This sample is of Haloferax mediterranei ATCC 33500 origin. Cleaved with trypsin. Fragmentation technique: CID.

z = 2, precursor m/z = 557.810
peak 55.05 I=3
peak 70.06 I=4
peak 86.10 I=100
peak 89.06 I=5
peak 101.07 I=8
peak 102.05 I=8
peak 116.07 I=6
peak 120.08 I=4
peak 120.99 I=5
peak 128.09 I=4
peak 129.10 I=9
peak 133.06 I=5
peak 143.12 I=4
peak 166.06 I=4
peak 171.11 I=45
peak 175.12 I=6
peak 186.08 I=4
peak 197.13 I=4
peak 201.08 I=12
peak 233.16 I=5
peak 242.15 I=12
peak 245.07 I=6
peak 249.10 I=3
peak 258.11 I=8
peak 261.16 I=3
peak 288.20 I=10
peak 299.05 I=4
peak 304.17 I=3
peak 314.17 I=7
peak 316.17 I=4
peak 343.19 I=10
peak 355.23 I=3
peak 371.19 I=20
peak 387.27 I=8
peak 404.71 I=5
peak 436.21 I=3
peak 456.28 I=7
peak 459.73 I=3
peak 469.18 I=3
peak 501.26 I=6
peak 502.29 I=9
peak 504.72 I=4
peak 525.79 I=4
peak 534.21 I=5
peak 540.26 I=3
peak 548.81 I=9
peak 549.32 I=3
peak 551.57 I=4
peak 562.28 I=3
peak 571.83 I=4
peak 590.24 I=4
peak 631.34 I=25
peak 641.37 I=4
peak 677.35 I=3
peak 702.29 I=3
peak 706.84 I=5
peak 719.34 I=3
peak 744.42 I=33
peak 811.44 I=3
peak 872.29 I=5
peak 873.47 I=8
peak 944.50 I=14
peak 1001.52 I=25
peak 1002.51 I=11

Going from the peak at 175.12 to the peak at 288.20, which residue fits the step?
Gap of 113.08 observed, consistent with residue mass 113.08 for leucine or isoleucine (L/I).

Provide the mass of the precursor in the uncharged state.
Taking the proton mass 1.00728 off the m/z and then multiplying by 2 gives 1113.605 Da.

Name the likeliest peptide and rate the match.
* IGAEIEDVIR | 99%

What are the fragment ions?
86.10 (imm L/I), 102.05 (imm E), 143.12 (a2), 171.11 (b2), 175.12 (y1), 201.08 (internal-AE), 242.15 (b3), 245.07 (internal-ED), 288.20 (y2), 316.17 (y5++), 371.19 (b4), 387.27 (y3), 501.26 (y9++), 502.29 (y4), 548.81 (precursor-H2O++), 631.34 (y5), 744.42 (y6), 873.47 (y7), 944.50 (y8), 1001.52 (y9)